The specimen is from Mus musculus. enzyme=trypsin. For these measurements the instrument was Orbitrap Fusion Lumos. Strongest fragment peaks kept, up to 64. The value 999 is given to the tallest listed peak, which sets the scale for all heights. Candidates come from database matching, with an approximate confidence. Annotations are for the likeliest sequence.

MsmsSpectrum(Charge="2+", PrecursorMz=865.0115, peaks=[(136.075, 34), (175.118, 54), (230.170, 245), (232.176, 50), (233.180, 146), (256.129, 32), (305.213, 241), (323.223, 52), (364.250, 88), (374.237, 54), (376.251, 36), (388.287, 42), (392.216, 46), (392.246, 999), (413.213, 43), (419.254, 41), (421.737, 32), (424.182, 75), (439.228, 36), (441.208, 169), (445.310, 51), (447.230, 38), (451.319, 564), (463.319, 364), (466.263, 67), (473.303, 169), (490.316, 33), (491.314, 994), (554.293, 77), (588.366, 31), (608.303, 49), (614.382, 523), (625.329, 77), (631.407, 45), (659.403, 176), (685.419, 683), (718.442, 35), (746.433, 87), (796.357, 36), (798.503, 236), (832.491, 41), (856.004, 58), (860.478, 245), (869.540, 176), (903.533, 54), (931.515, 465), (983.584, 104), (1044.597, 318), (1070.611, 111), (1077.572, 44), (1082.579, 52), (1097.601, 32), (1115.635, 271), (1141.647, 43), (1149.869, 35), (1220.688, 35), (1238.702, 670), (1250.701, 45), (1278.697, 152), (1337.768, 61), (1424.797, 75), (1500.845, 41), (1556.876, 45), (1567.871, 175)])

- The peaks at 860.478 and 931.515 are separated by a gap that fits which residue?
  Observed difference: 71.037. Matching residue: alanine (A). Residue mass: 71.037.

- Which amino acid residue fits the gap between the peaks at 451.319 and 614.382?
  The residue mass of tyrosine (Y) is 163.063, which matches the gap of 163.063.

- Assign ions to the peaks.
  451.32  y1
614.38  y2
685.42  y3
798.50  y4
869.54  y5
983.58  y6
1070.61  y7
1141.65  y8
1238.70  y9
1337.77  y10
392.25  b1
491.31  b2
588.37  b3
659.40  b4
746.43  b5
860.48  b6
931.52  b7
1044.60  b8
1115.64  b9
1278.70  b10
1220.69  y9-18
473.30  b2-18
364.25  a1
463.32  a2
631.41  a4
718.44  a5
1250.70  a10
856.00  p-18^2
256.13  int PAS
441.21  int PASNA
554.29  int PASNAI
136.08  Imm-Y
305.21  tag ion

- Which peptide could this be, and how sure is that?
  (+304.21)-SVPASNAIAYK(+304.21)
Assignment confidence: near certain